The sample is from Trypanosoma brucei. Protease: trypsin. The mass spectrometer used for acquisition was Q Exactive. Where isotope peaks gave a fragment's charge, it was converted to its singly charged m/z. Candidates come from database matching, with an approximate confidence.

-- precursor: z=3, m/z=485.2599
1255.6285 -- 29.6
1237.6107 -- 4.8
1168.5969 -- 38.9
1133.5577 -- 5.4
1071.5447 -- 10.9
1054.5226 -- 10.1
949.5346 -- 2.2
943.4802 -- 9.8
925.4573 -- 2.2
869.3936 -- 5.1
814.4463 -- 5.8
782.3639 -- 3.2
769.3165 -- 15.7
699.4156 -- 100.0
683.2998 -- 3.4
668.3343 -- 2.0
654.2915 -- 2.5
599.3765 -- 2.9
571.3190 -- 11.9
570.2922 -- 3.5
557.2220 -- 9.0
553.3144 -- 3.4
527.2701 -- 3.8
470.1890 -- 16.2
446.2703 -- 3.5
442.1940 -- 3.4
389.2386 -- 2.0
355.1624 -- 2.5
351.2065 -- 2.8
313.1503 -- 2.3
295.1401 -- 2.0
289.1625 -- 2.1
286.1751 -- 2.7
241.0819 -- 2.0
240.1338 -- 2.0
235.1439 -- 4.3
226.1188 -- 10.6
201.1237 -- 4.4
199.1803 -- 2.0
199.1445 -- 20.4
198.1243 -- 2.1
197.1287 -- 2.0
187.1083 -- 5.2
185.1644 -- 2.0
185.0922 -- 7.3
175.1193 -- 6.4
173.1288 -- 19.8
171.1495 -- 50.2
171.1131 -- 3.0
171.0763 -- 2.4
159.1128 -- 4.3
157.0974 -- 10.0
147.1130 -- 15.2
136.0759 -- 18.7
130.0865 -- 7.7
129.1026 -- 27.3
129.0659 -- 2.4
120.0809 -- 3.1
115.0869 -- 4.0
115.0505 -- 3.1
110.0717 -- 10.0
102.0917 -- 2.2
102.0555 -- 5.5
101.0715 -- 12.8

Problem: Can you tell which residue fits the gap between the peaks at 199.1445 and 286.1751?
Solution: Subtraction gives 87.0306, which matches the residue mass of serine (S) (87.0320).

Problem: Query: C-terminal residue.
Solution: Residue: lysine (K).

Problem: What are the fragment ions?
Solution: 147.1130 y1+ +K | 389.2386 y3+ +LE | 699.4156 y6+ +PGR | 814.4463 y7+ +D | 943.4802 y8+ +E | 1071.5447 y9+ +Q | 1168.5969 y10+ +P | 1255.6285 y11+ +S | 199.1445 b2+ +VV | 286.1751 b3+ +S | 129.1026 y1-H2O+ | 130.0865 y1-NH3+ | 1054.5226 y9-NH3+ | 527.2701 y9-H2O++ | 1237.6107 y11-H2O+ | 171.1495 a2+ | 157.0974 int SP-CO | 159.1128 int VS-CO | 185.0922 int SP | 187.1083 int VS | 198.1243 int PQ-CO | 226.1188 int PQ | 295.1401 int SPQ-H2O | 313.1503 int SPQ | 355.1624 int PQE | 442.1940 int SPQE | 470.1890 int PQED | 101.0715 Imm-Q | 102.0555 Imm-E

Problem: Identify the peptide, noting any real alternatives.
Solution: VVSPQEDPGRLEK (99%)